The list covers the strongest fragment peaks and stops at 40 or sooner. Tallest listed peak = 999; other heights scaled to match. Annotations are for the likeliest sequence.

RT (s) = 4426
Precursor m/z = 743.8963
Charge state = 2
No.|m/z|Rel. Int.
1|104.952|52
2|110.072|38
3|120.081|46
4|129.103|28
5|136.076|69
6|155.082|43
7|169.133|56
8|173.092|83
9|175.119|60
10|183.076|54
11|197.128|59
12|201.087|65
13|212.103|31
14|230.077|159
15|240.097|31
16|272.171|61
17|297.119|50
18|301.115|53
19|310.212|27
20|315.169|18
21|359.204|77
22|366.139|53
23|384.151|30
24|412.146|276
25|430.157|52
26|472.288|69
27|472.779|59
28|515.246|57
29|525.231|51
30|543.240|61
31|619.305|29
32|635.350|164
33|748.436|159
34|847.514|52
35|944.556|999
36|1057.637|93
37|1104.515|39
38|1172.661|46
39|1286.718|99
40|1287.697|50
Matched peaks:
y1 +R 175.119
y2 +P 272.171
y3 +S 359.204
y4 +L 472.288
y5 +Y 635.350
y6 +I 748.436
y8 +PV 944.556
y8^2 472.779
y9 +L 1057.637
y10 +D 1172.661
y12 +GG 1286.718
b2 +EA 201.087
b5 +GGD 430.157
b6 +L 543.240
b2-H2O 183.076
b3-H2O 240.097
b4-H2O 297.119
b5-H2O 412.146
b6-H2O 525.231
a2 173.092
a6 515.246
int PV-CO 169.133
int PV 197.128
int GGD 230.077
int AGGD 301.115
int LPV 310.212
Y immonium 136.076
Best candidate: EAGGDLPVIYLSPR
Posterior probability: 0.99
Close rivals: nothing close
Elemental formula: C67H107N17O21
Theoretical neutral mass: 1485.7827 Da
Protein match: tRNA (guanine-N(1)-)-methyltransferase (trmD, A1B8V5)
Location: 104-117
Taxon: Paracoccus denitrificans
Precursor neutral mass: 1485.778 Da
Order not shown by the fragments: E1-A2, P7-V8

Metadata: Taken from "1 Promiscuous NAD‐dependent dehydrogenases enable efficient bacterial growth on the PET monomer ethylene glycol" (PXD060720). Material from Paracoccus denitrificans SD1 was analysed. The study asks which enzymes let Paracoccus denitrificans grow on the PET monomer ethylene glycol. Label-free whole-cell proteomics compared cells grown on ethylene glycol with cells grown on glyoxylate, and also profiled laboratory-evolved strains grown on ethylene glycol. The protein sample was treated with trypsin for digestion. Which instrument and fragmentation? Orbitrap Exploris 480 and HCD.